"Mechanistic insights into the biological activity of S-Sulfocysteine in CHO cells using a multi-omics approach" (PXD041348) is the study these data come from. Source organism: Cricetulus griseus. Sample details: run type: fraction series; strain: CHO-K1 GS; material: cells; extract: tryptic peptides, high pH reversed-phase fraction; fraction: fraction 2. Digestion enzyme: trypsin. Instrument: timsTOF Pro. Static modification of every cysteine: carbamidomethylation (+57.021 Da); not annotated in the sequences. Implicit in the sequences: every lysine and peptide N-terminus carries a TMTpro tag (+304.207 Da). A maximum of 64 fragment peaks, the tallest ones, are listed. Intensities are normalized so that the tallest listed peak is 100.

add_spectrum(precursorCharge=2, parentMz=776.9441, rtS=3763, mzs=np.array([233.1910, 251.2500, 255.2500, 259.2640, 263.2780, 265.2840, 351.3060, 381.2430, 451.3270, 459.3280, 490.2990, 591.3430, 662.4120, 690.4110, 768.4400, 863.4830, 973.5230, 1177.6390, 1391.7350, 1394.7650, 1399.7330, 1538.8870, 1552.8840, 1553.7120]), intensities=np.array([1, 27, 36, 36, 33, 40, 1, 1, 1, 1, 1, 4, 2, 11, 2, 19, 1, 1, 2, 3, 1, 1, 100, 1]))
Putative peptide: AGGTVPGEEK (probable)
Modifications: only the fixed ones | Formula: C55[13C]14H115N13[15N]4O22 | Error: -1.1 ppm | Cleavages seen: 6 of 9 | From protein: Acylamino-acid-releasing enzyme (Apeh, G3H8F2) | Location: 109-118 | Organism: Cricetulus griseus | Measured neutral mass: 1551.874 Da
Peak annotations:
* 451.3270 = y1
* 490.2990 = b3
* 591.3430 = b4
* 662.4120 = a5
* 690.4110 = b5
* 768.4400 = parent-17^2
* 863.4830 = y5
* 973.5230 = b8
* 1177.6390 = y9
* 1552.8840 = parent